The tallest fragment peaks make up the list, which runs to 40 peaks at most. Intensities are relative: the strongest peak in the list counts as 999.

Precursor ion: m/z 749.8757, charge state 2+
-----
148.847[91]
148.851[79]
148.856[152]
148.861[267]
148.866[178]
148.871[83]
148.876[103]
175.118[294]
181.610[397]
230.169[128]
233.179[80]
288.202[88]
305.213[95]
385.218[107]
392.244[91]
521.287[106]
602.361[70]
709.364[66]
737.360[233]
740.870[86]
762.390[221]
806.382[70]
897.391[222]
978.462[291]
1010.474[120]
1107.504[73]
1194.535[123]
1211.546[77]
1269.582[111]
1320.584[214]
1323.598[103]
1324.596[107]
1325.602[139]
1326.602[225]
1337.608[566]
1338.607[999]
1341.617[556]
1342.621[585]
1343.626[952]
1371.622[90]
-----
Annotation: 175.118 y1, 288.202 y2, 305.213 cleaved tag, 385.218 y3-NH3, 392.244 b1, 521.287 b2, 602.361 y5, 709.364 a4, 737.360 b4, 740.870 parent-H2O(2+), 762.390 y6, 897.391 b5, 978.462 y8, 1010.474 b6, 1107.504 y9, 1211.546 b8
Assignment: (+304.21)-SESEC(+57.02)LSNIR (99%)
PTMs: a TMTpro tag on the N-terminus and carbamidomethylation on C5; Chemical formula: C54[13C]7H104N16[15N]2O23S; Precursor error: -3.3 ppm; Explained intensity: 26%; Bonds covered: 7 of 9; Measured neutral mass: 1497.737 Da; Residues the ladder does not order: S3-E4, S7-N8

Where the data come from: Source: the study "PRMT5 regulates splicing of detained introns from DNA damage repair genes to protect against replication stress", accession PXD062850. The biological material was derived from Homo sapiens. Digest: trypsin. Spectra were recorded on Orbitrap Eclipse using HCD fragmentation.